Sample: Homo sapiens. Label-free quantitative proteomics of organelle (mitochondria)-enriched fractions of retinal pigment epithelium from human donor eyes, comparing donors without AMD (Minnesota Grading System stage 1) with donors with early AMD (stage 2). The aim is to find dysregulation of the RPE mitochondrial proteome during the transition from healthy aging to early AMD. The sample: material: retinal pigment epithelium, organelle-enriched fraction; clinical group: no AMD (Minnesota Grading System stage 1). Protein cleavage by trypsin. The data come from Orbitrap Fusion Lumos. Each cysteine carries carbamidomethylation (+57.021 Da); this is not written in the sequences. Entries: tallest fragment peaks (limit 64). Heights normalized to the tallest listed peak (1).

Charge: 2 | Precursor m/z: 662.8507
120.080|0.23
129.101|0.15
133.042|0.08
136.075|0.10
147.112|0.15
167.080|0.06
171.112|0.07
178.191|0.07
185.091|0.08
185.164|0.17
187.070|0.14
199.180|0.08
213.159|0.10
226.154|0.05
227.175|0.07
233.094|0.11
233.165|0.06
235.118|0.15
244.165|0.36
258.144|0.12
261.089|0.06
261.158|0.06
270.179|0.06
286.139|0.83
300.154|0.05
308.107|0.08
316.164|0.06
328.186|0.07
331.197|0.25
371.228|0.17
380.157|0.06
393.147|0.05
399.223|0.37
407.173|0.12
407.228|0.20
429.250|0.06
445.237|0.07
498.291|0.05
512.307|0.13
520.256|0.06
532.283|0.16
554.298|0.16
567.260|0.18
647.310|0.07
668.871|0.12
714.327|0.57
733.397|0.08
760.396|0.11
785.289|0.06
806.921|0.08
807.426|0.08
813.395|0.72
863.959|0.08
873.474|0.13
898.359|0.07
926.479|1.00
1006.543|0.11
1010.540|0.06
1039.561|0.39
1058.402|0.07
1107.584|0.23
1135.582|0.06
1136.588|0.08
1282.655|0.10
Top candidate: ADVILVFCYPK
Reliability: confident
Not ruled out: none found
Molecular formula: C63H97N13O16S | Cleavages seen: 9 of 10 | Protein: Beta-tectorin (TECTB, Q96PL2) | Residues: 25-35
Assigned peaks:
120.080|0.23 "immonium F"
129.101|0.15 "y1-H2O+"
133.042|0.08 "immonium C(cam)"
136.075|0.10 "immonium Y"
147.112|0.15 "y1+"
167.080|0.06 "?"
171.112|0.07 "?"
178.191|0.07 "?"
185.091|0.08 "?"
185.164|0.17 "internal-VI-CO"
187.070|0.14 "b2+"
199.180|0.08 "internal-IL-CO"
213.159|0.10 "internal-VI"
226.154|0.05 "y2-H2O+"
227.175|0.07 "internal-IL"
233.094|0.11 "?"
233.165|0.06 "?"
235.118|0.15 "?"
244.165|0.36 "y2+"
258.144|0.12 "a3+"
261.089|0.06 "?"
261.158|0.06 "?"
270.179|0.06 "?"
286.139|0.83 "b3+"
300.154|0.05 "?"
308.107|0.08 "internal-FC"
316.164|0.06 "?"
328.186|0.07 "internal-DVI"
331.197|0.25 "?"
371.228|0.17 "a4+"
380.157|0.06 "?"
393.147|0.05 "?"
399.223|0.37 "b4+"
407.173|0.12 "internal-VFC"
407.228|0.20 "y3+"
429.250|0.06 "?"
445.237|0.07 "?"
498.291|0.05 "?"
512.307|0.13 "b5+"
520.256|0.06 "internal-LVFC"
532.283|0.16 "?"
554.298|0.16 "?"
567.260|0.18 "y4+"
647.310|0.07 "?"
668.871|0.12 "?"
714.327|0.57 "y5+"
733.397|0.08 "?"
760.396|0.11 "?"
785.289|0.06 "?"
806.921|0.08 "?"
807.426|0.08 "?"
813.395|0.72 "y6+"
863.959|0.08 "?"
873.474|0.13 "?"
898.359|0.07 "?"
926.479|1.00 "y7+"
1006.543|0.11 "?"
1010.540|0.06 "?"
1039.561|0.39 "y8+"
1058.402|0.07 "?"
1107.584|0.23 "?"
1135.582|0.06 "?"
1136.588|0.08 "?"
1282.655|0.10 "?"
Likely interfering peptide: TCEEHQLCVVAVLPHILDTGAAGR/4 at m/z 662.33, with y6+ 532.28, y7+ 647.31, y8+ 760.40, b6+ 785.29, y9+ 873.47, y10+ 1010.54, b8+ 1058.40, y11+ 1107.58